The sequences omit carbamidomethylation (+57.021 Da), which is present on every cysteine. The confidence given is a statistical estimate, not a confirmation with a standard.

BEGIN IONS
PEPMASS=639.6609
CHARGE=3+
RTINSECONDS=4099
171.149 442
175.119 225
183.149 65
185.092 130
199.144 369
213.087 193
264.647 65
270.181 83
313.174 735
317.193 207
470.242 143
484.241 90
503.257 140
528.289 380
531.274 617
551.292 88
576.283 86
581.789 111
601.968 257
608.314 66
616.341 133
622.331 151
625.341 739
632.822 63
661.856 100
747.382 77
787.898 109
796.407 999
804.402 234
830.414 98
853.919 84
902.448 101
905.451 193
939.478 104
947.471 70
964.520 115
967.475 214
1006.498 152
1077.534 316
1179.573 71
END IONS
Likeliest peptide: IPDPGDRFLGSHPPNAAR (confidence 90%)
Formula: C84H129N27O25
Share of listed intensity explained: 59%
Organism: Ruegeria pomeroyi
Explained peaks: 175.119 [y(1)]; 183.149 [a(2)]; 185.092 [internal PD-28]; 213.087 [internal PD]; 264.647 [y(5)^2+]; 313.174 [y(6)^2+]; 317.193 [y(3)]; 528.289 [y(5)]; 531.274 [y(15)^3+]; 601.968 [y(17)^3+]; 608.314 [y(6)-17]; 625.341 [y(6)]; 661.856 [y(12)^2+]; 787.898 [y(15)-17^2+]; 796.407 [y(15)^2+]; 853.919 [y(16)^2+]; 902.448 [y(17)^2+]
Further peaks fit a co-eluting peptide: VVATTGMIADAAR, 2+, precursor 638.34. Ions: 199.144 [b(2)]; 270.181 [b(3)]; 503.257 [y(5)]; 616.341 [y(6)]; 747.382 [y(7)]; 804.402 [y(8)]; 905.451 [y(9)]; 1006.498 [y(10)]; 1077.534 [y(11)]

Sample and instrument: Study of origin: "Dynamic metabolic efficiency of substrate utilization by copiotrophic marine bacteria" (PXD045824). The study covers Alteromonas macleodii and Ruegeria pomeroyi DSS-3. Recorded for this sample: strain: DSS-3; material: cells; medium: acetate. The enzyme used for digestion was trypsin. For these measurements the instrument was Orbitrap Fusion.